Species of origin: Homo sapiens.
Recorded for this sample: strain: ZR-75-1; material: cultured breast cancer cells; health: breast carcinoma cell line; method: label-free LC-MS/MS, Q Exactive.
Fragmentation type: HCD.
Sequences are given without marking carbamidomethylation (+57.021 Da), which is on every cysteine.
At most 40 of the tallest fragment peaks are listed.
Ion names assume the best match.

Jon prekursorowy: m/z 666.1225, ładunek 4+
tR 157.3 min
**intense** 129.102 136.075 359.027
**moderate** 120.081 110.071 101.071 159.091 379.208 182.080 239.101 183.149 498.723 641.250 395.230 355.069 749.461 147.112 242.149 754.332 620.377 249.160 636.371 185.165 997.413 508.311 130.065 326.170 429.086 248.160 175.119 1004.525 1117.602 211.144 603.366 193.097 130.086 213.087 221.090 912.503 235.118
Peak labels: y1 +Y 182.080 | y2 +G 239.101 | y8 1004.525 | y9 +L 1117.602 | b5 620.377 | y2-H2O 221.090 | b5-NH3 603.366 | LQH internal 379.208 | Q immonium 101.071 | H immonium 110.071 | Y immonium 136.075 | W immonium 159.091
Interpretation: LKLQHIQAPLSWELVRPHIYGY
Probability: 0.60
Runners-up: -
Measured neutral mass: 2660.461 Da